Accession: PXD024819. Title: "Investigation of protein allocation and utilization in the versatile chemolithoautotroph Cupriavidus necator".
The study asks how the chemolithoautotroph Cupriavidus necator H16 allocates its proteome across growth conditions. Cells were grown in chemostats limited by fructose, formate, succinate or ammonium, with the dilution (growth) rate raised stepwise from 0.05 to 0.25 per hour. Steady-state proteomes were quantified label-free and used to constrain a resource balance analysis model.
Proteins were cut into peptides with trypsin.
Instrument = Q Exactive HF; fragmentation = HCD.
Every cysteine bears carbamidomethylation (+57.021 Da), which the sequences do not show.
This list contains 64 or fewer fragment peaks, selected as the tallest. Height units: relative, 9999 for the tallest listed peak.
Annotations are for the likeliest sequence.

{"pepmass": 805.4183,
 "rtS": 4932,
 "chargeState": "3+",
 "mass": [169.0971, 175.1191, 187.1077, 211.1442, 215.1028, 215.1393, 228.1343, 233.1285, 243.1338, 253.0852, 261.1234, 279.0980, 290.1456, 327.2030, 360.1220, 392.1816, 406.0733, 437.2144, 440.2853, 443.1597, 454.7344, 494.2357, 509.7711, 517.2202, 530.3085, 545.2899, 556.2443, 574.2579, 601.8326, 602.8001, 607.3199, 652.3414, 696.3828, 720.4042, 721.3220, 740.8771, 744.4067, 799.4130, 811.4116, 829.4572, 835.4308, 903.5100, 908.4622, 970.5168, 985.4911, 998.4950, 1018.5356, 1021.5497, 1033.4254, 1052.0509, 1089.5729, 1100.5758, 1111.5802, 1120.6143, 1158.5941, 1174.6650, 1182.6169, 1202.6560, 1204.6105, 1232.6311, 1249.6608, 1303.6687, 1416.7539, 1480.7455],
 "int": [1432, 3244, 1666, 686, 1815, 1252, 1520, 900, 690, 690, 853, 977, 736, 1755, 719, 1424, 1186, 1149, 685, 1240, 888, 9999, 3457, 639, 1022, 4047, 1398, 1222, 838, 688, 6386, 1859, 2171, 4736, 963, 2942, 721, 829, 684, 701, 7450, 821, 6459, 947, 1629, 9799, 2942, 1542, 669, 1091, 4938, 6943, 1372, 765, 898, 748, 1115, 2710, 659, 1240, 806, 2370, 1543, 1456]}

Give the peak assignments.
y1: 175.1191
y2: 290.1456
y3: 437.2144
y4: 494.2357
y5: 607.3199
y6: 720.4042
y7: 835.4308
y8: 998.4950
y9: 1111.5802
y10: 1182.6169
y16(2+): 970.5168
y17(2+): 1052.0509
y18(2+): 1100.5758
b2: 215.1028
b6: 744.4067
b10: 1232.6311
b11: 1303.6687
b11(2+): 652.3414
b12: 1416.7539
a2: 187.1077
parent-H2O(3+): 799.4130
internal PL: 211.1442
internal PY-CO: 233.1285
internal PY: 261.1234
internal YD: 279.0980
internal LYD: 392.1816
internal PYLR: 530.3085

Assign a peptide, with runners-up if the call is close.
VDPYLRPLYDALYDLLGFDR - very strong

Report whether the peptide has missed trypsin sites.
Zero.

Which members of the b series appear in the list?
b2, b6, b10, b11 and b12.